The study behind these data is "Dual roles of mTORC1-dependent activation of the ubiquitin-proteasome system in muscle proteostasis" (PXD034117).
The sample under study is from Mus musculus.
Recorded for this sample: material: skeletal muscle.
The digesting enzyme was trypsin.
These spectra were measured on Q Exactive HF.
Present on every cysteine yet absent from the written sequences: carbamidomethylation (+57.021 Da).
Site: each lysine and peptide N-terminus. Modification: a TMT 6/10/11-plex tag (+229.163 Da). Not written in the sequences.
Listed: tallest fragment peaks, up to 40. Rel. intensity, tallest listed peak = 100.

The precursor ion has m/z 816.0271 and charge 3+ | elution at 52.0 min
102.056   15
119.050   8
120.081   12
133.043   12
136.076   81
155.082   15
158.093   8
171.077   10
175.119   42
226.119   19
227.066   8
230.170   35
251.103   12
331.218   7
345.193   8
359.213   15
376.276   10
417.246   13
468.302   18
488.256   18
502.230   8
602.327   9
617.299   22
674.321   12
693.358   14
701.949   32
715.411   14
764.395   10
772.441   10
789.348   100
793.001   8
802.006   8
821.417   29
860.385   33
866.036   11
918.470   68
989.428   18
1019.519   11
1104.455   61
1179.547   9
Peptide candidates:
1) EEEGDAEDYCTPGAFELER - 99%
Error: +4.6 ppm; Source protein: Dual specificity phosphatase 29 (Dusp29, Q8BK84); Position in protein: 24-42; Protein's organism: Mus musculus; Precursor neutral mass: 2445.059 Da
Identified fragments:
  175.119 y1
  417.246 y3
  693.358 y5
  764.395 y6
  821.417 y7
  918.470 y8
  1019.519 y9
  1179.547 y10
  359.213 b1
  488.256 b2
  617.299 b3
  674.321 b4
  789.348 b5
  860.385 b6
  989.428 b7
  1104.455 b8
  158.093 y1-NH3
  331.218 a1
  155.082 internal-PG
  226.119 internal-PGA
  502.230 internal-PGAFE
  102.056 imm. E
  120.081 imm. F
  133.043 imm. C(cam)
  136.076 imm. Y
  230.170 cleaved tag